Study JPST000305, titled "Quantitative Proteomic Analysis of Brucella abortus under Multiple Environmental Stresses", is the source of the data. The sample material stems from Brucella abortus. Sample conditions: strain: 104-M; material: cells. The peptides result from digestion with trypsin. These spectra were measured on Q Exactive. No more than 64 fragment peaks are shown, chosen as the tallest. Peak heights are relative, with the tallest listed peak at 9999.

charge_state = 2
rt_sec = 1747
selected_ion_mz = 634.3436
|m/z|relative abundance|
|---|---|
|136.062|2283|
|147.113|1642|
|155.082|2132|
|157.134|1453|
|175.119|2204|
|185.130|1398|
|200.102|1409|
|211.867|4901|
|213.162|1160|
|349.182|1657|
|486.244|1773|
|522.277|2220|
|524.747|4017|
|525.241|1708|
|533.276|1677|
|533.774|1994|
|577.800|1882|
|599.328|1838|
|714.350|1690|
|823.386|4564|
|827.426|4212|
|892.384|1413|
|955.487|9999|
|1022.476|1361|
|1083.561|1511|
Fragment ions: 175.119 y1+ +R; 349.182 y3+ +SS; 486.244 y4+ +H; 599.328 y5+ +L; 714.350 y6+ +D; 827.426 y7+ +L; 955.487 y9+ +GA; 1083.561 y10+ +Q; 577.800 y11++ +A; 185.130 b2+ +LA; 533.276 y10-H2O++; 533.774 y10-NH3++; 157.134 a2+; 200.102 internal AQ
Top hit: LAQGALDLHSSR
ID confidence: 99%
Other contenders: none found
Mods: none
Elemental formula: C53H90N18O18
Explained intensity: 56%
Backbone bonds with an ion: 9 of 11
Source protein: Cobalt-precorrin-5B C(1)-methyltransferase (cbiD, Q57CK0)
Species: Brucella abortus
Observed mass: 1266.673 Da